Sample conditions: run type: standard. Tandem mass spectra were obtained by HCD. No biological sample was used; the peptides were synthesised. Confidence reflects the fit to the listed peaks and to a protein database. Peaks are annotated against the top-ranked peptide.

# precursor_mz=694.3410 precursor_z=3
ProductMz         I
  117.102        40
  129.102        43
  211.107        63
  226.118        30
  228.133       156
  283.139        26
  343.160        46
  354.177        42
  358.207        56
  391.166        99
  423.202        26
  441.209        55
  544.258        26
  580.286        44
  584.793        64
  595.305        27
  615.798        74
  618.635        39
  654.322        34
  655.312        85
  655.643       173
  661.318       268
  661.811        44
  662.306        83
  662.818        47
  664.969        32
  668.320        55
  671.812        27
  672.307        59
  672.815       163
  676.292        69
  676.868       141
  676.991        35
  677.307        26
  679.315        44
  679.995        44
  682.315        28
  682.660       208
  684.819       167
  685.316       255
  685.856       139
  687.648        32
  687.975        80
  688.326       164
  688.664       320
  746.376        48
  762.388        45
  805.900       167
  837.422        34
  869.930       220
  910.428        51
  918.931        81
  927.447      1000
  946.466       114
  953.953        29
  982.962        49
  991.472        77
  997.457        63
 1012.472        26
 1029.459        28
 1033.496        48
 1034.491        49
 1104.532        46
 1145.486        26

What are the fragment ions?
b2-NH3 = 211.107; b2 = 228.133; b3 = 343.160; y3-NH3 = 358.207; y14 3+ = 580.286; y9 2+ = 584.793; y15 3+ = 618.635; y16 3+ = 661.318; b11 2+ = 668.320; precursor-NH3 3+ = 688.664; y6 = 746.376; y12 2+ = 762.388; y13 2+ = 805.900; y14 2+ = 869.930; y15-NH3 2+ = 918.931; y15 2+ = 927.447; b16 2+ = 953.953; y16-NH3 2+ = 982.962; y16 2+ = 991.472; y8 = 1012.472

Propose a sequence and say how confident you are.
VQDQSNQLREHQENSLR, 99%